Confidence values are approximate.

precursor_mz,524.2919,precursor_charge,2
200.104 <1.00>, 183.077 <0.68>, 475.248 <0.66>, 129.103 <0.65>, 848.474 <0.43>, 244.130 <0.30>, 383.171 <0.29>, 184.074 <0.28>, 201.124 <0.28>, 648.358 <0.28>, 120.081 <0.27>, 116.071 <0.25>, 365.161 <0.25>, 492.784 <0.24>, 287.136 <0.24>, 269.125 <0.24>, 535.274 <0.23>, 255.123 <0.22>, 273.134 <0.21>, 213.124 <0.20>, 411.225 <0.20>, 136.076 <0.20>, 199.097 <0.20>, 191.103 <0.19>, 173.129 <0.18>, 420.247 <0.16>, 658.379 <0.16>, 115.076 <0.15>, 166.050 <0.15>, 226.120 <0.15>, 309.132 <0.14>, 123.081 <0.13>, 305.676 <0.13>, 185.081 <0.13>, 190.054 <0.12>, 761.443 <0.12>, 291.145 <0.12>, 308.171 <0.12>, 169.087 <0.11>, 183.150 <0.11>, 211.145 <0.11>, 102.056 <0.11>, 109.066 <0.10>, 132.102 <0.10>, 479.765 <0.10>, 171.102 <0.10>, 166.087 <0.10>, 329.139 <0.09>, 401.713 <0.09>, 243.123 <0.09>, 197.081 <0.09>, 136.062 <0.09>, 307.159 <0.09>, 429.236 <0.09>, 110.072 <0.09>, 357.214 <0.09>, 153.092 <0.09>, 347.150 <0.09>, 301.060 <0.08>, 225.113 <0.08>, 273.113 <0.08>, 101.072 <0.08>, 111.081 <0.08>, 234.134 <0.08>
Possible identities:
* AQSLIDKTTA (99%)
Modified residues: none | Molecular formula: C44H78N12O17 | Monoisotopic mass: 1046.5608 Da | Backbone bonds with an ion: 7 of 9 | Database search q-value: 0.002 | Source protein: U1 small nuclear ribonucleoprotein C (Snrpc, Q62241) | Position in protein: 46-55 | Residues the ladder does not order: A1-Q2, K7-T8
Assignments: Q immonium at 101.072; b2-NH3 at 183.077; y2 at 191.103; b2 at 200.104; b3-H2O at 269.125; b3 at 287.136; internal IDK at 357.214; y4 at 420.247; internal SLID at 429.236; b9^2 at 479.765; y5 at 535.274; y6 at 648.358; y7 at 761.443; y8 at 848.474

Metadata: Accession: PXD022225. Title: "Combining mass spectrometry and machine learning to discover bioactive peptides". The biological source of the sample is Mus musculus. Experimental condition: material: brain; strain: C57BL/KS; genotype: Lepr db/+; health: lean control; time: age 15 weeks. The experiment did not involve protease digestion of the sample. Note that fragmentation was by HCD.